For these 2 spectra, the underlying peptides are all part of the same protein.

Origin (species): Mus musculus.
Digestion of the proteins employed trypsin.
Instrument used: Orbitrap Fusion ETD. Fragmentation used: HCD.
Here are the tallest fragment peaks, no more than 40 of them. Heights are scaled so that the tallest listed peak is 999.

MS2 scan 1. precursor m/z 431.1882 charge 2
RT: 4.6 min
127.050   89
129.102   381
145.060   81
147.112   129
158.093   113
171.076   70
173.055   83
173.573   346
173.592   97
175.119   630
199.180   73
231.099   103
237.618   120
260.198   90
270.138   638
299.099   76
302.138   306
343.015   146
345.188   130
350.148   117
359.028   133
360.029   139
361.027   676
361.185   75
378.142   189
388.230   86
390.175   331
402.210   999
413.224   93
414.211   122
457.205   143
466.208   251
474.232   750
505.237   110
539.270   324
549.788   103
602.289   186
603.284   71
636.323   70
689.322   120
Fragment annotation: 175.119: y1, 361.185: y3, 474.232: y4, 237.618: y4++, 602.289: y6, 689.322: y7, 173.055: b2, 158.093: y1-NH3, 457.205: y4-NH3, 299.099: b4-H2O, 145.060: a2
Ranking: {"GDSGAP(ox)GER": "90%"}

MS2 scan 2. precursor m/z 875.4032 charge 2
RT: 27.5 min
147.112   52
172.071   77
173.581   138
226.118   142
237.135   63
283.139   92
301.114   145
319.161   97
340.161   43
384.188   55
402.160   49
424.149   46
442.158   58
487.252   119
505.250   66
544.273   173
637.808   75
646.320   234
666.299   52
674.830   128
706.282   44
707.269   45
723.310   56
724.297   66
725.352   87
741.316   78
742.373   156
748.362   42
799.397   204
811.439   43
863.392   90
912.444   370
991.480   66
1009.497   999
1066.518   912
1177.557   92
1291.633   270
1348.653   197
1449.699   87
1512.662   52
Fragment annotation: 147.112: y1, 319.161: y3, 487.252: y5, 544.273: y6, 742.373: y8, 799.397: y9, 912.444: y10, 1009.497: y11, 505.250: y11++, 1066.518: y12, 1291.633: y14, 646.320: y14++, 1348.653: y15, 674.830: y15++, 1449.699: y16, 725.352: y16++, 172.071: b2, 301.114: b3, 402.160: b4, 741.316: b8, 991.480: y11-H2O, 1177.557: y13-NH3, 637.808: y14-NH3++, 442.158: b5-NH3, 723.310: b8-H2O, 724.297: b8-NH3, 226.118: internal-PQ, 283.139: internal-GPQ, 340.161: internal-GPQG, 384.188: internal-TGPQ
Ranking: {"NGETGPQGPP(ox)GPTGPAGDK": "90%"}

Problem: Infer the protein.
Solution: Collagen alpha-1(III) chain (Col3a1, P08121).

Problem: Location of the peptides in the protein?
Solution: NGETGPQGPPGPTGPAGDK (610-628), GDSGAPGER (674-682).

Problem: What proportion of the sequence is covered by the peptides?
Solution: 2% (28 of 1464 residues).